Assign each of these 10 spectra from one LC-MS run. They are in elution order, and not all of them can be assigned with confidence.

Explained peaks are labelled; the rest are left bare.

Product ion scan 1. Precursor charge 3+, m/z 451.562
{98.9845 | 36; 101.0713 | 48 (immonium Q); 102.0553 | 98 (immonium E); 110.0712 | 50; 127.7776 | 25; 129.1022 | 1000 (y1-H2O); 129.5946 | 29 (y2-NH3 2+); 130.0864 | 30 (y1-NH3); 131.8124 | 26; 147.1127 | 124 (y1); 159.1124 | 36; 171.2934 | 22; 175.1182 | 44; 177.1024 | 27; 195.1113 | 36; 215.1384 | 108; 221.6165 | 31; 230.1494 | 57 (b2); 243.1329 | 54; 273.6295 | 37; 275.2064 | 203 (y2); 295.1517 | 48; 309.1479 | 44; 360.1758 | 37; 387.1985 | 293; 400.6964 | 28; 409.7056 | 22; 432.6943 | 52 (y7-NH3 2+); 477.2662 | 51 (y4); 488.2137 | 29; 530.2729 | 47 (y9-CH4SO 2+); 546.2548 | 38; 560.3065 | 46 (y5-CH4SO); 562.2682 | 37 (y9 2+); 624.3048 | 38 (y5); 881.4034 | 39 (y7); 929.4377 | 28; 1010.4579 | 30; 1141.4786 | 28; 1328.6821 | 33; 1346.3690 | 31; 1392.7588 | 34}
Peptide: TKLEQEM[Oxidation]SDKK
Estimated confidence: very high, 99%
From protein: HIP1 (MEDL_4585, A0A8S3PZV9); Position in protein: 272-282

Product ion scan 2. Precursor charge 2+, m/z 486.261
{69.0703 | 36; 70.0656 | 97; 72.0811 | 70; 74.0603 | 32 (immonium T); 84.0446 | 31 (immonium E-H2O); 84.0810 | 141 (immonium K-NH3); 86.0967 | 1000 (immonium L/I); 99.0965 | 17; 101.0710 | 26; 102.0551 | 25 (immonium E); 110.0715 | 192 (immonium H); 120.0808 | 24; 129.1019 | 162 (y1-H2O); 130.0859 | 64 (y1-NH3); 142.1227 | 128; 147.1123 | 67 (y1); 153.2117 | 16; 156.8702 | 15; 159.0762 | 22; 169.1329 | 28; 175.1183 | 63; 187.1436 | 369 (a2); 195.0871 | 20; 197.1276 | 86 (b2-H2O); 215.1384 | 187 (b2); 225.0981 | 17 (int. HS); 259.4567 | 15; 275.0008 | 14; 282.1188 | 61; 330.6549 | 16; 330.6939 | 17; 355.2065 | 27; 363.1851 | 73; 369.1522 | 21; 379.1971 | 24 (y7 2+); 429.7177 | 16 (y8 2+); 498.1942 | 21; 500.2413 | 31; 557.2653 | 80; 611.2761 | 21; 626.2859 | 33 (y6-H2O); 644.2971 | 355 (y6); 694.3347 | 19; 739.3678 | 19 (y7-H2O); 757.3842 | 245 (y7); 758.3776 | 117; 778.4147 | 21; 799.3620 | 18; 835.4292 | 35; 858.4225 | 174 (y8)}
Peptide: ITLHSEGSK
Estimated confidence: moderate, 65%

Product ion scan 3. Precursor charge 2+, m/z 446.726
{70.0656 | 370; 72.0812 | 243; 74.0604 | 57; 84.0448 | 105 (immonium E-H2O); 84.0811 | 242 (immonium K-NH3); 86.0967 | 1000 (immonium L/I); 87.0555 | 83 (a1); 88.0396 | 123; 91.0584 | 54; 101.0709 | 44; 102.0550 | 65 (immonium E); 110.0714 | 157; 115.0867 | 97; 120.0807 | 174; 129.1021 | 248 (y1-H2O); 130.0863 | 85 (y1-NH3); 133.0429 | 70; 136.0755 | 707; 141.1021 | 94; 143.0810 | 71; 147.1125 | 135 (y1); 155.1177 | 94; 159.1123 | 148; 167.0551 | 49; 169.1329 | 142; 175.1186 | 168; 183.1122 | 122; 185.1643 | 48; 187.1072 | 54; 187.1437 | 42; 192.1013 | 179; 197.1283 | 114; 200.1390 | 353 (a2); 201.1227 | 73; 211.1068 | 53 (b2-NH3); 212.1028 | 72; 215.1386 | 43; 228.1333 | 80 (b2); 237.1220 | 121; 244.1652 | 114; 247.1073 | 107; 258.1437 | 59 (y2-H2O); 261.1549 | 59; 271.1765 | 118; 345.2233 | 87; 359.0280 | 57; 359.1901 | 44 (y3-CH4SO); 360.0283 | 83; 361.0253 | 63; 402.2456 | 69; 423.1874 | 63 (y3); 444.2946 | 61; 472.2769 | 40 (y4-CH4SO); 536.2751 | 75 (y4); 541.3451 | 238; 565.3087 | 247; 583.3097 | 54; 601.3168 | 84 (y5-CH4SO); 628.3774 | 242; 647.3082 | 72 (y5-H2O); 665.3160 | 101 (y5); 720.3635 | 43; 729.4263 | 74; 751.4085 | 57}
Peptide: NIELM[Oxidation]EK
Estimated confidence: low, 55%
Other possibilities: LNEIM[Oxidation]EK, very low, 15%
Further peaks fit a co-eluting peptide: YTSPVVAR, 2+, precursor 446.75. Ions: 175.12 y1, 345.22 y3, 444.29 y4, 541.35 y5, 628.38 y6, 729.43 y7

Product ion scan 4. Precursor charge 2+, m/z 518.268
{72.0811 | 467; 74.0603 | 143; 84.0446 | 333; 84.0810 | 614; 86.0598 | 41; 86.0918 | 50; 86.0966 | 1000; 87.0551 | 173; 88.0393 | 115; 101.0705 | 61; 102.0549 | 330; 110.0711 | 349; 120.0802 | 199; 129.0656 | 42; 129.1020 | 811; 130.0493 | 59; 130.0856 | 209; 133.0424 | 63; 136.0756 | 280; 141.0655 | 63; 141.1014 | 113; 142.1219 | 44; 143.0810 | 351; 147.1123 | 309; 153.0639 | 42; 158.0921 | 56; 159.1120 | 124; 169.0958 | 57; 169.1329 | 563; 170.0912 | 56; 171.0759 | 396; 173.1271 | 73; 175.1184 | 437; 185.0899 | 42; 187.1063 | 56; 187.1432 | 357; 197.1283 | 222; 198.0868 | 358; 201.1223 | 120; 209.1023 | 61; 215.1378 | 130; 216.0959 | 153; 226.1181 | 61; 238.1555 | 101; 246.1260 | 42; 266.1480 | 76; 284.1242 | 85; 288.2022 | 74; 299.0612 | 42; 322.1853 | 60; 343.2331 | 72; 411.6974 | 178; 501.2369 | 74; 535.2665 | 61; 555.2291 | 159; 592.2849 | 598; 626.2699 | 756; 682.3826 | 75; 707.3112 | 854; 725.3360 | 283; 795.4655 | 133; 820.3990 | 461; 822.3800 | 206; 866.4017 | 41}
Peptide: unassigned

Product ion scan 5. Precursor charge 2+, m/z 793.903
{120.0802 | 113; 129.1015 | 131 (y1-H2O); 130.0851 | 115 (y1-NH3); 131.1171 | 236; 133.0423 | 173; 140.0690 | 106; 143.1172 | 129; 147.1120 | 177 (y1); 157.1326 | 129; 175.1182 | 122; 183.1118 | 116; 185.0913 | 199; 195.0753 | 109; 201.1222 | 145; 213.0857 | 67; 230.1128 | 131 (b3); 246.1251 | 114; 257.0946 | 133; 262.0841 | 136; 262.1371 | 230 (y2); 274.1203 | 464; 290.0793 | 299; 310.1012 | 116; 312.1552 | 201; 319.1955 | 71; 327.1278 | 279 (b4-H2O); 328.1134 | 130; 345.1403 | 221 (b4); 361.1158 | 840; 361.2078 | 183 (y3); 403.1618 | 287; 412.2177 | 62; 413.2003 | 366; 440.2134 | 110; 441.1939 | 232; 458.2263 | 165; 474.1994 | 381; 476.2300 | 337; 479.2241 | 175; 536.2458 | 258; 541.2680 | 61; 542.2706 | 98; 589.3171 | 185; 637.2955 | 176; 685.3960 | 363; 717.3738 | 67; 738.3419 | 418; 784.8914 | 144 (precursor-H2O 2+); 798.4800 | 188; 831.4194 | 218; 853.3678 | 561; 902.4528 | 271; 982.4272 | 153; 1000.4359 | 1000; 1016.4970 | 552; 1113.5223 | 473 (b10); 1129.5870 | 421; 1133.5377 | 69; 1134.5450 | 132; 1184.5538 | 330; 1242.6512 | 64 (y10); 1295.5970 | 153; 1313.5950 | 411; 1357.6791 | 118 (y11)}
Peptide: ATGDYYNISKLVDK
Estimated confidence: low, 55%

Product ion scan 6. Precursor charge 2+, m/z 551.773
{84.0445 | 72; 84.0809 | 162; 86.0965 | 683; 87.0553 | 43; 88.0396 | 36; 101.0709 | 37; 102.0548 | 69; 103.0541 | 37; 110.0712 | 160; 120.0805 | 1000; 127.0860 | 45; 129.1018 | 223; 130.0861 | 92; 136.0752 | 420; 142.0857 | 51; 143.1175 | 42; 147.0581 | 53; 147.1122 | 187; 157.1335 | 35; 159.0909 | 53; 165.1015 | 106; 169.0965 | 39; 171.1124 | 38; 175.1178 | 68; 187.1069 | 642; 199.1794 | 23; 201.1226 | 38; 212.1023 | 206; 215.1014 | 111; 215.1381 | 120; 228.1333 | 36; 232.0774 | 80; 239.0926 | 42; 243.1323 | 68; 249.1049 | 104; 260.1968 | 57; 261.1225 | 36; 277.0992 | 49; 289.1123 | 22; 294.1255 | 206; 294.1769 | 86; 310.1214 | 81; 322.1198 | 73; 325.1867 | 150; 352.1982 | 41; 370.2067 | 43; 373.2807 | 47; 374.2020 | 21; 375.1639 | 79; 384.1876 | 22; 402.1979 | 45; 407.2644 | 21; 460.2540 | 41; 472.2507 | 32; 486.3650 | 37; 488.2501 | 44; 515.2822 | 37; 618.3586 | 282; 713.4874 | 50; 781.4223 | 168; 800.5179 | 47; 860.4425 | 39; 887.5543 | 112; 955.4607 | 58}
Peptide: unassigned

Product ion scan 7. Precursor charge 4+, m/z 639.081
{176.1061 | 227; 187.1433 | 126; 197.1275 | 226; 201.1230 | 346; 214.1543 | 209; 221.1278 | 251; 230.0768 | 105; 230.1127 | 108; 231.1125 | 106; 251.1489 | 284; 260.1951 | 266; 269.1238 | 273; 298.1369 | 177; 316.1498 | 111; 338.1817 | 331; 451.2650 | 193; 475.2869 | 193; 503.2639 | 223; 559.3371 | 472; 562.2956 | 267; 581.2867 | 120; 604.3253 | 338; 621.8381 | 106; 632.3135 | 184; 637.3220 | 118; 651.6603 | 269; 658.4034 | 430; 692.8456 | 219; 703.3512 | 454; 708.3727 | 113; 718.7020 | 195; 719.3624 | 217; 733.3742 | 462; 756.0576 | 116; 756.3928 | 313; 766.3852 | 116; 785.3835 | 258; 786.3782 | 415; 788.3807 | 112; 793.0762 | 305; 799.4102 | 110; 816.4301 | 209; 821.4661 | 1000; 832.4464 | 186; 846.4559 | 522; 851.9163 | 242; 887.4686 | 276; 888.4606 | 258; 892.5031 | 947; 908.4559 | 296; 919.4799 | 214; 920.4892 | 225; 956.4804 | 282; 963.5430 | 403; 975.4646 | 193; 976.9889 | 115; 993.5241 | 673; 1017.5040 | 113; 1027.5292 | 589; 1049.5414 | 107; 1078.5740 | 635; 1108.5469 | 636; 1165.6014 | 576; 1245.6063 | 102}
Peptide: unassigned

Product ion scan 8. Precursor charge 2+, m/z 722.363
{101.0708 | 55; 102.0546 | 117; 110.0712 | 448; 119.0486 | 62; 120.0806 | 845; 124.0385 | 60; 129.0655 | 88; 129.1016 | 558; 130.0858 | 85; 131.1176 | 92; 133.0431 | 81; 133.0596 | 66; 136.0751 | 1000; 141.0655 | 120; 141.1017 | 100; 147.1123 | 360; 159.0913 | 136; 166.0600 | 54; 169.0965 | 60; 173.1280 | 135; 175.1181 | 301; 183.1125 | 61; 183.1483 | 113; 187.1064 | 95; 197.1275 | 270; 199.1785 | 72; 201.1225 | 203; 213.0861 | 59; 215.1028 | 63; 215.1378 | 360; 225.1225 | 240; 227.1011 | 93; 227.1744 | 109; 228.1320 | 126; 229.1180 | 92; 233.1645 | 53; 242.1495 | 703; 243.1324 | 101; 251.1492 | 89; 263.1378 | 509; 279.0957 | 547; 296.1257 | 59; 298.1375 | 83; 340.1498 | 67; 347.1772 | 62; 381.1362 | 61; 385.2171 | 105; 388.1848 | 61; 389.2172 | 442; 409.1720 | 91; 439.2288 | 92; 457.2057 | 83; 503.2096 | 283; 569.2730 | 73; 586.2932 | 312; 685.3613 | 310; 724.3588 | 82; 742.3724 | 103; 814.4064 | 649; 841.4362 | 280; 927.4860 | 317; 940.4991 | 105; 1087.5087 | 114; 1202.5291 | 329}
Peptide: unassigned

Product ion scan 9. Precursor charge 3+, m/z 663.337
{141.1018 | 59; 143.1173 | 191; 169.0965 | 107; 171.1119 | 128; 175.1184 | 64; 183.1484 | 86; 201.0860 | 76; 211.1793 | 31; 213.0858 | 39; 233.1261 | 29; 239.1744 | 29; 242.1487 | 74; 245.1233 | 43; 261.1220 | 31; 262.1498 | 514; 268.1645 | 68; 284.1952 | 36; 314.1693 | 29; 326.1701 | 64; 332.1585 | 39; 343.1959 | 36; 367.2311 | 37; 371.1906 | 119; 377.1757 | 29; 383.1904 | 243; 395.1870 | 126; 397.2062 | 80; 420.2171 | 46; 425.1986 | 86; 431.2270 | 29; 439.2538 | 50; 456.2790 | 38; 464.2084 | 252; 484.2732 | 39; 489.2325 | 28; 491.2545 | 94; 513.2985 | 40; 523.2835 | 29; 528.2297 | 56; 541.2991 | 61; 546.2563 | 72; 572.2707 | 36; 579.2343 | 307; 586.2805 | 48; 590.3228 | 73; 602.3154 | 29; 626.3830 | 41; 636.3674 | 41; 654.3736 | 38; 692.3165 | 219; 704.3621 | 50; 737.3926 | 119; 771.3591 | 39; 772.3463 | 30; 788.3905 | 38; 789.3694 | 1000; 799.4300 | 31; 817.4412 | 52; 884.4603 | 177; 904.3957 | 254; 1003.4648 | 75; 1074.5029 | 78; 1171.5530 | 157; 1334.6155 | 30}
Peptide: no confident match

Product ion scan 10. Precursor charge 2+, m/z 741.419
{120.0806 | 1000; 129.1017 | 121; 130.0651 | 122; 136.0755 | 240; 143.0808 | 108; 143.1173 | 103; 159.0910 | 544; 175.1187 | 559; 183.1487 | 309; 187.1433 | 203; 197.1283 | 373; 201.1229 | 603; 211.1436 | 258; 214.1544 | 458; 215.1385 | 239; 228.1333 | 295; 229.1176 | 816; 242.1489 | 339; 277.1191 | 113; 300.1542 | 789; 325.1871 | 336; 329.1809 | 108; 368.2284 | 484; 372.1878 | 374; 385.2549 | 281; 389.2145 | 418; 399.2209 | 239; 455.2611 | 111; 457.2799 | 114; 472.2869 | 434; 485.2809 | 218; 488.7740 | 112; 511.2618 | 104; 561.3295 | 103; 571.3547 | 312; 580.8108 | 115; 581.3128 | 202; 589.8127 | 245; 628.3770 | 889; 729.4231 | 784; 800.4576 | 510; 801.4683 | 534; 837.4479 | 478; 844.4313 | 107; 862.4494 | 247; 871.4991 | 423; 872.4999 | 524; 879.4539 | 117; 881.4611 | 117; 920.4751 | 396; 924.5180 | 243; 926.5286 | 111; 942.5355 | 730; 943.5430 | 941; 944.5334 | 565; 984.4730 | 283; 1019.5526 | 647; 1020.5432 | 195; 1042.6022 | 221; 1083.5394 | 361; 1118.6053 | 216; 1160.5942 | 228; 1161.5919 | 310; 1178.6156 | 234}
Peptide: no confident match

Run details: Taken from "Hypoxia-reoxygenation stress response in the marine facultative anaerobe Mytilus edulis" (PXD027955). Species of origin: Mytilus edulis. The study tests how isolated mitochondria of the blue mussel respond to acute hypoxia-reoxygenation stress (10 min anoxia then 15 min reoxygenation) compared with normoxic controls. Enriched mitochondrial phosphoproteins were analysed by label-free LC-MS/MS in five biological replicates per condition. Conditions of this sample: material: digestive gland mitochondria; extract: phosphoprotein enrichment; treatment: normoxic control. Proteins were cut into peptides with trypsin. The instrument was Q Exactive.